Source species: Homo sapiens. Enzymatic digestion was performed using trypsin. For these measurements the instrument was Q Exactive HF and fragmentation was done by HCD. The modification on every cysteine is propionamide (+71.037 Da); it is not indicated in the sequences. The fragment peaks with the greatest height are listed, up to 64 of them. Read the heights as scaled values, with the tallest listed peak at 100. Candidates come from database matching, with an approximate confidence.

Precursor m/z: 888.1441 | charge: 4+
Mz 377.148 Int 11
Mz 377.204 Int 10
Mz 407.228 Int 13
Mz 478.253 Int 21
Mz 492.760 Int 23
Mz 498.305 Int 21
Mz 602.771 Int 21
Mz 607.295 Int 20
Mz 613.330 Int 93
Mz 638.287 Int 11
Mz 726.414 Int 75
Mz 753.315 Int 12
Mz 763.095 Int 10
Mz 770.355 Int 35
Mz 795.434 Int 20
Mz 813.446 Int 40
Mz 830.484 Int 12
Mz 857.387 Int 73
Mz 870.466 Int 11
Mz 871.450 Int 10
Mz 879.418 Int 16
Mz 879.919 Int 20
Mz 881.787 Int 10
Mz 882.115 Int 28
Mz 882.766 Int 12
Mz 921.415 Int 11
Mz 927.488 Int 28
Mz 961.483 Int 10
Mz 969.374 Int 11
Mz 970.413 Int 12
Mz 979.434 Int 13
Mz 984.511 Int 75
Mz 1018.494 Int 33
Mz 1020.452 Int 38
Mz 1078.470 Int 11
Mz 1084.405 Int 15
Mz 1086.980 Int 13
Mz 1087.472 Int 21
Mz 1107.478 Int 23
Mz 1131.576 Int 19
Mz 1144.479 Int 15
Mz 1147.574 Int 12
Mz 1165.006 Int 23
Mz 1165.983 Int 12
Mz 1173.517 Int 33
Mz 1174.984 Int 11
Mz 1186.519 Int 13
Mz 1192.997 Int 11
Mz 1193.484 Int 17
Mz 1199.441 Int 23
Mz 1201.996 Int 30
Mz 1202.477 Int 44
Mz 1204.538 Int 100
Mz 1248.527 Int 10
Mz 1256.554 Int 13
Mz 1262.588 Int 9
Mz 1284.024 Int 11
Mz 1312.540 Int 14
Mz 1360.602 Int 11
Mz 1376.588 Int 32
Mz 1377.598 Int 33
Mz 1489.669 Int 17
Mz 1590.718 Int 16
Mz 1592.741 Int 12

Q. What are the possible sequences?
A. RLLDDISNGYDDSEDGGHTLGDPSYSYETTEK
Probability: 99%

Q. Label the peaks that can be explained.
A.
- y3, 377.20
- y4, 478.25
- y5, 607.30
- y6, 770.36
- y7, 857.39
- y8, 1020.45
- y9, 1107.48
- y10, 1204.54
- y10++, 602.77
- y12, 1376.59
- y13, 1489.67
- y14, 1590.72
- y17++, 921.42
- y21++, 1144.48
- y22++, 1202.00
- b4, 498.31
- b5, 613.33
- b6, 726.41
- b7, 813.45
- b7++, 407.23
- b8, 927.49
- b9, 984.51
- b9++, 492.76
- b10, 1147.57
- b11, 1262.59
- b22++, 1173.52
- y10-H2O, 1186.52
- y18-NH3++, 970.41
- y22-H2O++, 1193.00
- y22-NH3++, 1193.48
- b7-H2O, 795.43
- b12-NH3, 1360.60
- b20-H2O++, 1078.47
- b22-NH3++, 1165.01
- b24-H2O++, 1256.55
- y12 13C, 1377.60

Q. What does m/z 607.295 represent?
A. For m/z 607.295, the assignment is y5: the last 5 residues (ETTEK), charge 1+.

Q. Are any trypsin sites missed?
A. It contains 1, located after R1.

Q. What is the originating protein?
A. Microtubule-associated protein 1B (MAP1B, P46821), residues 1982 to 2013.